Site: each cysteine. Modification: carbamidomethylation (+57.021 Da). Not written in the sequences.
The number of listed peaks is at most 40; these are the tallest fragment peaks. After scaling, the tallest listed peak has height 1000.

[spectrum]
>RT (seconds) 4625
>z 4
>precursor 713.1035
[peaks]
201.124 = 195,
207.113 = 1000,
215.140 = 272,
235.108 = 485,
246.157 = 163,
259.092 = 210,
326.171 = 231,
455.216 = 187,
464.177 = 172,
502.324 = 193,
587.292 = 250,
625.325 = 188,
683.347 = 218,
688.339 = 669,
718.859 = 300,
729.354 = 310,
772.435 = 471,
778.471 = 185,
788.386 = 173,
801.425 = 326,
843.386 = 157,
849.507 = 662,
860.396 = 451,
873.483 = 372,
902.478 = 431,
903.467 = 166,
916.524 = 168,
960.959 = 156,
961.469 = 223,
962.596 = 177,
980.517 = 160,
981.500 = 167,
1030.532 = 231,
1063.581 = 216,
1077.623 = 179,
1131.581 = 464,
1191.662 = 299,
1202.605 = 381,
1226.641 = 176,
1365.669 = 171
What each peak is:
- y3^2 +THR, 207.113
- y5 +SS, 587.292
- y6 +T, 688.339
- y7 +I, 801.425
- y8 +T, 902.478
- y9 +Q, 1030.532
- y10 +T, 1131.581
- y11 +A, 1202.605
- y12 +Y, 1365.669
- y12^2, 683.347
- y13^2 +A, 718.859
- b6, 729.354
- b7 +M, 860.396
- b7-NH3, 843.386
- internal TI, 215.140
- internal AY, 235.108
- internal EE, 259.092
- internal PVE, 326.171
- internal PVEE, 455.216
- internal PVEEVA, 625.325
Proposed sequence: IMEQLNMPVEEVAYATQTITSSTHR
Assignment confidence: 99%
PTMs: none; Elemental formula: C121H197N33O42S2; Monoisotopic mass: 2848.3735 Da; Backbone bonds with an ion: 12 of 24; Observed mass: 2848.385 Da; Residues the ladder does not order: I1-N6, P8-V12, T23-R25

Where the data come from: Digestion enzyme: trypsin. The data were collected using HCD fragmentation.